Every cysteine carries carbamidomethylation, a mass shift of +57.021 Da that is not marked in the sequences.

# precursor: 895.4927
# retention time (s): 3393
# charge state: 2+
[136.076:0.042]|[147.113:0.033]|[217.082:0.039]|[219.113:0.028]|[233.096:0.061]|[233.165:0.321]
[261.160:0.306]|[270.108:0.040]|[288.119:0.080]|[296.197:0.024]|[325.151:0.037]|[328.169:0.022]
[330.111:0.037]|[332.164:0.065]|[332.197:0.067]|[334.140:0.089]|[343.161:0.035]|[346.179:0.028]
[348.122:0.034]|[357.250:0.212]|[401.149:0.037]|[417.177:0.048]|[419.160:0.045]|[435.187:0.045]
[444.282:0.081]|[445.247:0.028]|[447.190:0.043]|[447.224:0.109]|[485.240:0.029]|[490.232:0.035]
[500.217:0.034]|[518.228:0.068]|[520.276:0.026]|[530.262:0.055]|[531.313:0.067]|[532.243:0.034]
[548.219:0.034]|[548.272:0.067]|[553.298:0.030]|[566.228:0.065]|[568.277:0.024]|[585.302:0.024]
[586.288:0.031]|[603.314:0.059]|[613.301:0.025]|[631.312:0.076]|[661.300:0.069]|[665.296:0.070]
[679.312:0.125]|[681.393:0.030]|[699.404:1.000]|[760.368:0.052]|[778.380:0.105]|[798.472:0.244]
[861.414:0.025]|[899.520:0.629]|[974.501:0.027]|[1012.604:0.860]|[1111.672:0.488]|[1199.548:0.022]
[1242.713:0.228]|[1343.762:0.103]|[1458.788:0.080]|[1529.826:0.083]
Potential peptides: {"LFADTMVITVPASSPIK": "99%"}
Formula: C82H136N18O24S; Error: +0.7 ppm; Cleavages seen: 13 of 16; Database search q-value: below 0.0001; Protein: Probable extra-cytoplasmic solute receptor,putative component of transport system, tripartite tricarboxylate transport (TTT) family (H16_A3718, Q0K5E7); Protein's organism: Cupriavidus necator; Neutral mass: 1788.971 Da
Marked peaks: y1 = 147.113 | DT internal = 217.082 | FA internal = 219.113 | TM internal = 233.096 | a2 = 233.165 | b2 = 261.160 | ADT-H2O internal = 270.108 | ADT internal = 288.119 | DTM-H2O internal = 330.111 | TMV internal = 332.164 | b3 = 332.197 | FAD internal = 334.140 | PASS internal = 343.161 | DTM internal = 348.122 | y3 = 357.250 | ADTM internal = 419.160 | FADT internal = 435.187 | y4 = 444.282 | TMVI internal = 445.247 | DTMV internal = 447.190 | b4 = 447.224 | a5 = 520.276 | b5-H2O = 530.262 | y5 = 531.313 | b5 = 548.272 | PASSPI internal = 553.298 | b6-H2O = 661.300 | b6 = 679.312 | y7-H2O = 681.393 | y7 = 699.404 | b7-H2O = 760.368 | b7 = 778.380 | y8 = 798.472 | y9 = 899.520 | b9-H2O = 974.501 | y10 = 1012.604 | y11 = 1111.672 | y12 = 1242.713 | y13 = 1343.762 | y14 = 1458.788 | y15 = 1529.826

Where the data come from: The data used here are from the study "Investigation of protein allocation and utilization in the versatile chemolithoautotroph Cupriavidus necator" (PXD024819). The sample under study is from Cupriavidus necator H16. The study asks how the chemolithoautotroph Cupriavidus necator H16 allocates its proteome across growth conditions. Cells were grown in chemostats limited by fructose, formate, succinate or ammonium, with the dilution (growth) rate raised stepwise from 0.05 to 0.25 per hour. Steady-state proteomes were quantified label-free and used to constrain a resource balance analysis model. Recorded for this sample: strain: H16 (DSM 428); genome: GCA_000009285.2; material: whole cells; setting: chemostat steady state; medium: minimal medium, ammonium limitation (fructose carbon source); dilution rate: 0.25 per hour. The protease used was trypsin. The instrument in this experiment was Q Exactive HF; ions were fragmented by HCD.